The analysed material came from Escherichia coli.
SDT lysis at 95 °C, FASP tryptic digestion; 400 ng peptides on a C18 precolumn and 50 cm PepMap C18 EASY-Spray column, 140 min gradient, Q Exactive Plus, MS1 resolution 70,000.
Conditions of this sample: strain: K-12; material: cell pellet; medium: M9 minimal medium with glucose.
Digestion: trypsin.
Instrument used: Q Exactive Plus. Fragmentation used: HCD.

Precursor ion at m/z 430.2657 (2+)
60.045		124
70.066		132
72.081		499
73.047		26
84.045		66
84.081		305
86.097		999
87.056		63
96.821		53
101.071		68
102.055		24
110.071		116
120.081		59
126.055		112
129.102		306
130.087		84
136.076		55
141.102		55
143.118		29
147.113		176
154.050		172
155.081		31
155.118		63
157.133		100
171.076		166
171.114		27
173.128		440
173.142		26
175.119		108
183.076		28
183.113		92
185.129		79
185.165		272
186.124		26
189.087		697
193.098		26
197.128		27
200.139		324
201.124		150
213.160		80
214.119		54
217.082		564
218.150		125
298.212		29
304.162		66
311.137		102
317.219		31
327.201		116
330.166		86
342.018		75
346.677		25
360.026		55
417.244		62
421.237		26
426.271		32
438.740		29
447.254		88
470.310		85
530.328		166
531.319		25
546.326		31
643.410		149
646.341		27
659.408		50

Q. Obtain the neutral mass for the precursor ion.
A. 858.517 Da = 2 × (m/z − 1.00728).

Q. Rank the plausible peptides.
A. SIIVATGAK [99%]

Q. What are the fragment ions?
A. y1 = 147.113; y2 = 218.150; y5 = 447.254; y6 = 546.326; y7 = 659.408; b2 = 201.124; y1-H2O = 129.102; y1-NH3 = 130.087; y2-H2O = 200.139; b2-H2O = 183.113; a1 = 60.045; a2 = 173.128; immonium V = 72.081; immonium K-NH3 = 84.081; immonium L/I = 86.097
Likely co-fragmented peptide: SELVNVAK [z=2] - b2 = 217.082; y3 = 317.219; b3 = 330.166; y5 = 530.328; y6 = 643.410